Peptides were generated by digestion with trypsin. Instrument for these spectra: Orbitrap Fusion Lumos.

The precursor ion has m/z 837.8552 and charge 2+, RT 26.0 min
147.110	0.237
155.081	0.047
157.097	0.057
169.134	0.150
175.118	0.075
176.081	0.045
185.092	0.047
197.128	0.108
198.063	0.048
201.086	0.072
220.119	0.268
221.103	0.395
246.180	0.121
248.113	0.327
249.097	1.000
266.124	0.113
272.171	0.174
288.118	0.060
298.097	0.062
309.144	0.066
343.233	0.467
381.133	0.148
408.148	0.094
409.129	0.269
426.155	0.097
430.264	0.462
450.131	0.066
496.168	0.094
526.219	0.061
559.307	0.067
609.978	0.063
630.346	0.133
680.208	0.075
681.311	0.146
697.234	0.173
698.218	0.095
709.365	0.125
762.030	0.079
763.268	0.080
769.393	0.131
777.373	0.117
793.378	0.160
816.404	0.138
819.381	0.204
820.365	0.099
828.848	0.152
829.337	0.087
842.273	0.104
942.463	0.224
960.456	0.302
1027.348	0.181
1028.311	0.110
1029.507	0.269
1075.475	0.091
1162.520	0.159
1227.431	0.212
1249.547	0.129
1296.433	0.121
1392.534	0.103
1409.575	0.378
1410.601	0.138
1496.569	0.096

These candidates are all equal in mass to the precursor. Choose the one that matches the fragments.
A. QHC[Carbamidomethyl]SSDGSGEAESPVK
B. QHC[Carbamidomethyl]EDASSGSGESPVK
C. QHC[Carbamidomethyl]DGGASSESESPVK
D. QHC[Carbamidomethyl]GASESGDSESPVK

Candidate A. Per candidate, the matched b and y ions number 14 for A, 9 for B, 9 for C and 9 for D.

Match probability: 99%
Identified fragments: 147.110 [y1] | 157.097 [int. SP-CO] | 169.134 [int. PV-CO] | 185.092 [int. SP] | 197.128 [int. PV] | 201.086 [int. EA] | 246.180 [y2] | 248.113 [b2-H2O] | 249.097 [b2-NH3] | 266.124 [b2] | 288.118 [int. AES] | 298.097 [int. HC[Carbamidomethyl]] | 343.233 [y3] | 408.148 [b3-H2O] | 409.129 [b3-NH3] | 426.155 [b3] | 430.264 [y4] | 450.131 [int. C[Carbamidomethyl]SSD] | 559.307 [y5] | 630.346 [y6] | 697.234 [b6-H2O] | 698.218 [b6-NH3] | 816.404 [y8] | 828.848 [p-H2O(2+)] | 829.337 [p-NH3(2+)] | 842.273 [b8-NH3] | 942.463 [y10-H2O] | 960.456 [y10] | 1027.348 [b10-H2O] | 1075.475 [y11] | 1162.520 [y12] | 1227.431 [b12-H2O] | 1249.547 [y13] | 1392.534 [y14-NH3] | 1409.575 [y14]